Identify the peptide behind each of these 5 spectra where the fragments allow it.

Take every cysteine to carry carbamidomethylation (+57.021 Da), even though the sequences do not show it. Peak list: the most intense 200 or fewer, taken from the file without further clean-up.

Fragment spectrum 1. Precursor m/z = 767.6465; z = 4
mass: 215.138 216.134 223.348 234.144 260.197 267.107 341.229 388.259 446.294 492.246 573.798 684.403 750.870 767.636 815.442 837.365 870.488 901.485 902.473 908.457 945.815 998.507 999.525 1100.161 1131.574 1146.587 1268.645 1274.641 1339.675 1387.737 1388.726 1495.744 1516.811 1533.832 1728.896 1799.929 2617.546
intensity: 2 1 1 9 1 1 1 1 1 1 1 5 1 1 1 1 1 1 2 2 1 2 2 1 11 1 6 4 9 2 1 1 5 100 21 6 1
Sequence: RIDTVVMSTQHAPDIGMNQLREEVISK
Estimated probability: 90%
Other possibilities: none found
Precursor error: -0.7 ppm
What each peak is:
mz,ion
215.138,y(4)-NH3^2
216.134,y(2)-H2O
234.144,y(2)
446.294,y(4)
684.403,b(6)
815.442,b(7)
902.473,b(8)
1131.574,b(10)
1268.645,b(11)
1339.675,b(12)
1516.811,y(13)
1728.896,y(15)
1799.929,y(16)

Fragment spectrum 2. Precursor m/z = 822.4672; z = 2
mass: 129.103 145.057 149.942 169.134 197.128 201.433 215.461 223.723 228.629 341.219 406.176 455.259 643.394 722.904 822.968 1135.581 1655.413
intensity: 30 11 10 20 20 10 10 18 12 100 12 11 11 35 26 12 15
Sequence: KAPVINAYGFKNPPK
Estimated probability: 90%
Other possibilities: none found
Precursor error: +0.2 ppm
What each peak is:
mz,ion
129.103,y(1)-H2O
169.134,int(PV-CO)
197.128,int(PV)
341.219,y(3)
455.259,y(4)
722.904,y(13)^2
1135.581,y(10)

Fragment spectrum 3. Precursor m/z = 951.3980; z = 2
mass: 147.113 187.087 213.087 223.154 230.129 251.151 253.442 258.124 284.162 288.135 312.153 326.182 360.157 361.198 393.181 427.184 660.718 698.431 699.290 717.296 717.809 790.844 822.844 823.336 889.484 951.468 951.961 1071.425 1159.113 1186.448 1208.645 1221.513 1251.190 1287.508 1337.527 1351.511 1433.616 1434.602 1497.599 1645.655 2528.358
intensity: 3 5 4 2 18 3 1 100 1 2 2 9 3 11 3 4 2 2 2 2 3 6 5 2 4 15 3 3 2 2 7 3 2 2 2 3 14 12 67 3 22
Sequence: AWFPDVDEM[Oxidation]MRDMDK
Estimated probability: 45%
Other possibilities: AWFPDVDEMM[Oxidation]RDMDK, probability 40%
Positional isomers that this scan does not fully resolve.
What each peak is for the leading candidate:
mz,ion
147.113,y(1)
213.087,int(PD)
230.129,a(2)
258.124,b(2)
312.153,int(PDV)
360.157,int(FPD)
393.181,y(3)
427.184,int(PDVD)
790.844,y(13)-CH4SO^2
822.844,y(13)^2
1071.425,y(8)
1186.448,y(9)
1497.599,y(12)

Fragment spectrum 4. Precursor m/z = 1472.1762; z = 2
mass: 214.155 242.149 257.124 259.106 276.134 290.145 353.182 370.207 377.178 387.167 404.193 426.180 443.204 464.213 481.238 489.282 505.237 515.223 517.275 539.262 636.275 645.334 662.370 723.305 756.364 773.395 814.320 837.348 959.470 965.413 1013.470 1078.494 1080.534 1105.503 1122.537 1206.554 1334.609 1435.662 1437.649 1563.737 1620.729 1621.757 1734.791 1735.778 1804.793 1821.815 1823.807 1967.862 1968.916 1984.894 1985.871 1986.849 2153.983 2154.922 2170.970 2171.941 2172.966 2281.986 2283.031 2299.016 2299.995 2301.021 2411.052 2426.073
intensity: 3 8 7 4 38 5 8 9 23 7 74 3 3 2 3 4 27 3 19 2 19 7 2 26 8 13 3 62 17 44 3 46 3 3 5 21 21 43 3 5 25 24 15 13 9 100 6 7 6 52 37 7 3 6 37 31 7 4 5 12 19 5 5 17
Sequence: FQQIQQWYSNGQTQQLQNSMQSDR
Estimated probability: 99%
Other possibilities: none found
Precursor error: +0.4 ppm
What each peak is:
mz,ion
214.155,int(QI-CO)
242.149,int(QI)
257.124,int(QQ)
259.106,b(2)-NH3
276.134,b(2)
290.145,y(2)
370.207,int(QQI)
377.178,y(3)
387.167,b(3)-NH3
404.193,b(3)
443.204,int(QQW)
489.282,a(4)
505.237,y(4)
517.275,b(4)
636.275,y(5)
645.334,b(5)
723.305,y(6)
756.364,b(6)-NH3
773.395,b(6)
837.348,y(7)
959.470,b(7)
965.413,y(8)
1078.494,y(9)
1105.503,b(8)-NH3
1122.537,b(8)
1206.554,y(10)
1334.609,y(11)
1435.662,y(12)
1563.737,y(13)
1620.729,y(14)
1734.791,y(15)
1804.793,y(16)-NH3
1821.815,y(16)
1967.862,y(17)-NH3
1984.894,y(17)
2170.970,y(18)
2281.986,y(19)-NH3
2299.016,y(19)

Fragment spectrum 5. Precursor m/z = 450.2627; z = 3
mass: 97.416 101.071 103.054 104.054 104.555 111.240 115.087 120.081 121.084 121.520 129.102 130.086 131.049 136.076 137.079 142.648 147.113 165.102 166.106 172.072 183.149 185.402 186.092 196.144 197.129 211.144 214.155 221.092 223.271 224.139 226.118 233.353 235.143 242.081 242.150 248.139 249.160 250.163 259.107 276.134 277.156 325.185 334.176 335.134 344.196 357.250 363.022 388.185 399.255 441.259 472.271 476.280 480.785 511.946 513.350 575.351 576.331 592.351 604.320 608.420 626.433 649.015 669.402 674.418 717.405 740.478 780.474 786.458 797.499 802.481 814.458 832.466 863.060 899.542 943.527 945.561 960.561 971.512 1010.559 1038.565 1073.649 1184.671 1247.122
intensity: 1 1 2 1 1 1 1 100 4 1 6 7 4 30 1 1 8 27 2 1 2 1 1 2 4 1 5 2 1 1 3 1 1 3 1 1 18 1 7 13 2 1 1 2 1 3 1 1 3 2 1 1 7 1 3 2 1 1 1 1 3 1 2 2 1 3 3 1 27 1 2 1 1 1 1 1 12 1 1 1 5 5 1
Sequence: FQLYGNLRPIK
Estimated probability: 99%
Other possibilities: none found
Precursor error: -0.0 ppm
What each peak is:
mz,ion
101.071,immonium Q
120.081,immonium F
121.084,immonium F iso1
129.102,y(1)-H2O
130.086,y(1)-NH3
136.076,immonium Y
137.079,immonium Y iso1
147.113,y(1)
172.072,int(GN)
183.149,int(PI-CO)
211.144,int(PI)
214.155,int(QL-CO)
221.092,int(YG)
242.150,int(QL)
248.139,a(2)
249.160,int(LY-CO)
250.163,int(LY-CO) iso1
259.107,b(2)-NH3
276.134,b(2)
277.156,int(LY)
334.176,int(LYG)
335.134,int(YGN)
357.250,y(3)
399.255,y(7)^2
441.259,int(GNLR)
472.271,y(8)-NH3^2
480.785,y(8)^2
513.350,y(4)
626.433,y(5)
740.478,y(6)
780.474,y(7)-NH3
797.499,y(7)
943.527,y(8)-NH3
960.561,y(8)
1073.649,y(9)

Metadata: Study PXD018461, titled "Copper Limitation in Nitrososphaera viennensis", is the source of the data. Material from Nitrososphaera viennensis EN76 was analysed. The study examines how the soil ammonia-oxidizing archaeon Nitrososphaera viennensis responds to copper limitation induced by the chelator TETA. Transcriptomics compared copper-limited and copper-replete cultures. Proteomics covered only two copper-limited cultures harvested on day 13, with no control proteomes. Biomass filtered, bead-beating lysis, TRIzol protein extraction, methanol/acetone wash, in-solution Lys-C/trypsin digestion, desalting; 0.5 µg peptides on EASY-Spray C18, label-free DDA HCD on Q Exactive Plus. Enzyme used for proteolysis: trypsin. Mass spectrometer: Q Exactive Plus. Processing: isotope clusters collapsed and converted to charge 1; other peaks left as measured.